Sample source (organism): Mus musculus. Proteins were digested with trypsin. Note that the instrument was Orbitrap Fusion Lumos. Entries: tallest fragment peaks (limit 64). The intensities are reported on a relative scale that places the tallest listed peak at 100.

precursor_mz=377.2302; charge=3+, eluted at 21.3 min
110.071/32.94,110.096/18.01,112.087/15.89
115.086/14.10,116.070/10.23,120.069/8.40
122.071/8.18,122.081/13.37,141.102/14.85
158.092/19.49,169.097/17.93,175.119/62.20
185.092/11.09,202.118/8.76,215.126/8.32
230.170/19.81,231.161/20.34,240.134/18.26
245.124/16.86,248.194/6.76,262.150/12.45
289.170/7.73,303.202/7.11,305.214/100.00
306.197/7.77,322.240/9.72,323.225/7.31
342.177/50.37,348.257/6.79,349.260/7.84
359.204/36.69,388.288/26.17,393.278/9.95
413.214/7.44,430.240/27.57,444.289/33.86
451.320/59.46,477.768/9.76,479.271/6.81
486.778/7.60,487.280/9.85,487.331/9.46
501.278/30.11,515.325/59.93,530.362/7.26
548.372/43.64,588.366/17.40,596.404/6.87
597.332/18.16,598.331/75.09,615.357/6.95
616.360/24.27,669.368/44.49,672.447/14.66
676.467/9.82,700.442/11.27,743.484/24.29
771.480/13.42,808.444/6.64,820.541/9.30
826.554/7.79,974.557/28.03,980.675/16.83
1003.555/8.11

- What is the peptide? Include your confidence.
  (tmtpro)-RAPAAPSR
Certainty: 99%
Alternatives: none in contention

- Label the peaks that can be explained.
  y1: 175.119
y2: 262.150
y3: 359.204
y4: 430.240
y5: 501.278
y6: 598.331
y7: 669.368
b1²⁺: 231.161
b4: 700.442
b5: 771.480
y1-NH3: 158.092
y2-NH3: 245.124
y3-NH3: 342.177
y4-NH3: 413.214
b2-NH3: 515.325
a4: 672.447
a5: 743.484
internal APA: 240.134
immonium R-NH3: 112.087
whole tag: 305.214

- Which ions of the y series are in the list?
  y1, y2, y3, y4, y5, y6 and y7.

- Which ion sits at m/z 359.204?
  The peak at m/z 359.204 is the ion y3, which here means the last 3 residues (PSR), charge 1+.